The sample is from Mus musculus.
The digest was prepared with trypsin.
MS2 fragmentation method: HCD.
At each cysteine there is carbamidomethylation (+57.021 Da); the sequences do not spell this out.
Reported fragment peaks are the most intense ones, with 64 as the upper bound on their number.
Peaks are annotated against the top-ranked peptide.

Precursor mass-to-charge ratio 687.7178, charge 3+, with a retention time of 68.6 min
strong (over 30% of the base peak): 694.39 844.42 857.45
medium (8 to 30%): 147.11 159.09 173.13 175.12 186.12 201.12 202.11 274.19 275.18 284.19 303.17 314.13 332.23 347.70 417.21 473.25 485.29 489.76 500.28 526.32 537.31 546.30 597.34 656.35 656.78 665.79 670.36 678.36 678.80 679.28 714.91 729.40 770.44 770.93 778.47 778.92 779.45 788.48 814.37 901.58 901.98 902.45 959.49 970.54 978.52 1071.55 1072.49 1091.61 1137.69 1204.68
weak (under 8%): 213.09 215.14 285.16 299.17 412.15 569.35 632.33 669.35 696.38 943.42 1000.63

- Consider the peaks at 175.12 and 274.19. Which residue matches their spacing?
  The interval measures 99.07 and matches valine (V), residue mass 99.07.

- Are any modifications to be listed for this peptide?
  No, none.

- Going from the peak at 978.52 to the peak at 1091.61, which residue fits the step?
  The gap is 113.09, which matches leucine or isoleucine (L/I), residue mass 113.08.

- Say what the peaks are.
  y1 +R	175.12
y2 +V	274.19
y4 +PE	500.28
y5 +P	597.34
y5++	299.17
y6 +P	694.39
y6++	347.70
y7 +Y	857.45
y8 +I	970.54
b2 +DP	213.09
b3 +T	314.13
b10	978.52
b10++	489.76
b11 +I	1091.61
b11++	546.30
b12 +I	1204.68
b11-H2O++	537.31

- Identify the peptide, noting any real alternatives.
  DPTPSKPVVGIIYPPPEVR
Probability: 0.99

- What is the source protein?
  Splicing factor 3A subunit 1 (Sf3a1, Q8K4Z5), residues 32 to 50 (other genes whose proteins hold it: 1).

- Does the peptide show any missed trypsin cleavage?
  No missed sites.

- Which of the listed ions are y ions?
  y1, y2, y4, y5, y6, y7 and y8.